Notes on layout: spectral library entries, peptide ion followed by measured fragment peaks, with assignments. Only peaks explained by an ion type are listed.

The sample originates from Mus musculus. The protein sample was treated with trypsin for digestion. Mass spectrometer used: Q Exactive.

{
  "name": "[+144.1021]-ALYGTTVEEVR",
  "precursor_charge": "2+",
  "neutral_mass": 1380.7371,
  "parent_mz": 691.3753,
  "x": [136.0760,145.1080,158.0920,175.1190,188.1500,201.1230,216.1460,229.1190,257.1610,259.0930,274.1870,301.2350,329.2300,358.1620,403.2290,464.2990,492.2940,532.2730,549.3150,631.3420,632.3530,650.3620,682.3700,732.3890,751.4120,832.4710,833.4370,872.4510,873.4310,890.4580,979.5210,1035.5060,1053.5210,1108.5649,1148.5930,1166.6050],
  "intensity": [132,530,122,643,419,65,862,45,123,72,815,184,503,55,205,255,222,87,118,122,118,63,64,189,113,74,208,72,50,1000,83,82,983,45,53,739],
  "label": ["immonium Y","intact tag","y1-NH3","y1","a1","internal-TV","b1","internal-VE","y2-NH3","internal-EE","y2","a2","b2","internal-VEE","y3","a3","b3","y4","b4","y5","b5-H2O","b5","prec-H2O²⁺","y6","b6","b7-H2O","y7","y8-H2O","y8-NH3","y8","b8","y9-H2O","y9","b9","y10-H2O","y10"]
}
Probability correct: 99%

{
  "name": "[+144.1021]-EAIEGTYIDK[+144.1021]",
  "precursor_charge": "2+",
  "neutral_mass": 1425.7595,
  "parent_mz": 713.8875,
  "x": [136.0760,145.1080,246.1560,270.1090,274.1520,274.1860,288.1190,291.2150,317.1940,345.1890,406.2420,430.2780,458.2730,519.3260,559.3230,587.3160,644.3370,682.3900,704.8810,717.3930,727.3750,745.3850,783.4360,822.4500,840.4590,880.4560,890.4410,908.4500,951.4880,969.5000,1082.5940,1136.5580,1153.6260],
  "intensity": [113,279,237,51,375,50,27,1000,71,541,331,216,291,191,24,202,96,149,27,34,139,60,57,36,219,27,39,23,63,177,59,29,91],
  "label": ["immonium Y","intact tag","a1","internal-EGT-H2O","b1","y1-NH3","internal-EGT","y1","a2","b2","y2","a3","b3","y3","a4","b4","b5","y4","prec-H2O²⁺","a6","b6-H2O","b6","y5","y6-H2O","y6","a7","b7-H2O","b7","y7-H2O","y7","y8","b9","y9"]
}
Probability correct: 99%

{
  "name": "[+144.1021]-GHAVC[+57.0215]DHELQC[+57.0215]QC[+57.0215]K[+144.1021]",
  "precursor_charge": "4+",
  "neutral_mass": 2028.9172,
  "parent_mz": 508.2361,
  "x": [101.0710,102.0550,110.0710,133.0430,145.1090,202.1300,205.6180,267.1090,289.0960,291.2150,311.1950,339.1900,350.8230,382.2320,392.6800,410.2270,413.1230,434.2180,451.2460,461.2090,516.7270,525.7310,542.1660,562.2780,579.3060,582.2730,646.3040,669.3240,739.3300,784.3540],
  "intensity": [154,67,644,319,215,65,51,92,74,835,56,253,118,56,114,342,71,115,769,560,77,1000,103,516,56,330,128,51,71,430],
  "label": ["immonium Q","immonium E","immonium H","immonium C(cam)","intact tag","b1","b3²⁺","internal-HE","internal-QC[+57.0215]","y1","a2","b2","b8³⁺","a3","b6²⁺","b3","internal-C[+57.0215]DH","y2-NH3","y2","b7²⁺","b8-H2O²⁺","b8²⁺","internal-C[+57.0215]DHE","y3-NH3","y3","b9²⁺","b10²⁺","b5","y4","b6"]
}
Probability correct: 99%